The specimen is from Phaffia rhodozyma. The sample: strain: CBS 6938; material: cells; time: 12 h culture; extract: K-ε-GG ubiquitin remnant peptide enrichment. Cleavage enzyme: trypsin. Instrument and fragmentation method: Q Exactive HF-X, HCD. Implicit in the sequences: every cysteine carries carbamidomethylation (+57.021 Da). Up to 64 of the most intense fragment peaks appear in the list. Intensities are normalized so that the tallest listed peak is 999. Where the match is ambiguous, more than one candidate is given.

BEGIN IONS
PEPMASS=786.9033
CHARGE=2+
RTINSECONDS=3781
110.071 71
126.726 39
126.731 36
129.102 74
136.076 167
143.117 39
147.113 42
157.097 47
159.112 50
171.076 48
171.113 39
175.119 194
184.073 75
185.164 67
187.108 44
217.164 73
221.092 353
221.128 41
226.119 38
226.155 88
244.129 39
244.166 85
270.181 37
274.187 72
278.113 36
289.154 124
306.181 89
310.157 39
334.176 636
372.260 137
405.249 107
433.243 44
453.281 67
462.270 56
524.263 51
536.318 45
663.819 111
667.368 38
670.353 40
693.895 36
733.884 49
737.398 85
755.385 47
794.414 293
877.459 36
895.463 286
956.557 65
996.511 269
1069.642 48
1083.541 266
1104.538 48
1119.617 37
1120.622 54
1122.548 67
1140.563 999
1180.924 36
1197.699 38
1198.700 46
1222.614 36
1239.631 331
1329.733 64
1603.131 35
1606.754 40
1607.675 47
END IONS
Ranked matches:
#1 YGIVGSTTGSNYVVR	confident, 99%
Chemical formula: C69H109N19O23 | Calculated mass: 1571.7944 Da | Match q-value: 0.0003 | Protein match: 26S proteasome regulatory subunit 6B homolog (A0A0F7SF97) | Residues: 96-110 | Species: Phaffia rhodozyma | Precursor neutral mass: 1571.792 Da | Order taken from the database: Y1-G2, S10-N11, Y12-V13
Ions assigned: 129.102 internal VG-CO, 136.076 immonium Y, 143.117 internal GI-CO, 157.097 internal VG, 171.113 internal GI, 175.119 y1, 221.092 b2, 226.119 internal VGS-H2O, 244.129 internal VGS, 270.181 internal GIV, 274.187 y2, 278.113 internal NY, 306.181 a3, 334.176 b3, 405.249 a4, 433.243 b4, 536.318 y4, 737.398 y6, 794.414 y7, 877.459 y8-H2O, 895.463 y8, 996.511 y9, 1083.541 y10, 1122.548 y11-H2O, 1140.563 y11, 1222.614 y12-NH3, 1239.631 y12